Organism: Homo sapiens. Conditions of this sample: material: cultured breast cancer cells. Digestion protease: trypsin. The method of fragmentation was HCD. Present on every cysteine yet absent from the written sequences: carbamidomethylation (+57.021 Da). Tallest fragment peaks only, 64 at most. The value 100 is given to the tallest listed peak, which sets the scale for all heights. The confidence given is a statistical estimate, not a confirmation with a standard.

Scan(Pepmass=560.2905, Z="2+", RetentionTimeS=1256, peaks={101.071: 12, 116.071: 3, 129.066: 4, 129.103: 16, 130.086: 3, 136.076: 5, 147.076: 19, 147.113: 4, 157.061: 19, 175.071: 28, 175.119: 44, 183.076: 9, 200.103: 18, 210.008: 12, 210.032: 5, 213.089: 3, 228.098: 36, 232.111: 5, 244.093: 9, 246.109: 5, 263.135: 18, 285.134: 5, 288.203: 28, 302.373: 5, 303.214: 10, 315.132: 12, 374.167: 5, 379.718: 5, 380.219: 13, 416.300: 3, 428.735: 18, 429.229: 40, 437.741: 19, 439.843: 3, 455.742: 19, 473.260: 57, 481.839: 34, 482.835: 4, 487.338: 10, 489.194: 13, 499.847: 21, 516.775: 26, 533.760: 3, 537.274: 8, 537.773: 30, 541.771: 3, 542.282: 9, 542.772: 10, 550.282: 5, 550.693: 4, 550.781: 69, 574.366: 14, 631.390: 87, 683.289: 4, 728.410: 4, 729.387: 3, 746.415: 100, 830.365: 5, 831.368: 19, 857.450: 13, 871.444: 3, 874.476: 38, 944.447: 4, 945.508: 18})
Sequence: SSAQN(+0.98)GSALKR, probability 0.99
Modified residues: deamidation on N5 | Chemical formula: C44H78N16O18 | Calculated mass: 1118.5680 Da | Bonds covered: 10 of 10 | Stretches of unproven order: none
Identified fragments: 101.071 = Q immonium; 147.076 = a2+; 157.061 = b2-H2O+; 175.071 = b2+; 175.119 = y1+; 200.103 = int AQ; 228.098 = b3-H2O+; 244.093 = int QN(+0.98); 246.109 = b3+; 303.214 = y2+; 315.132 = int AQN(+0.98); 374.167 = b4+; 416.300 = y3+; 428.735 = y8-H2O++; 429.229 = y8-NH3++; 437.741 = y8++; 473.260 = y9++; 487.338 = y4+; 489.194 = b5+; 516.775 = y10++; 574.366 = y5+; 631.390 = y6+; 728.410 = y7-H2O+; 729.387 = y7-NH3+; 746.415 = y7+; 857.450 = y8-NH3+; 874.476 = y8+; 945.508 = y9+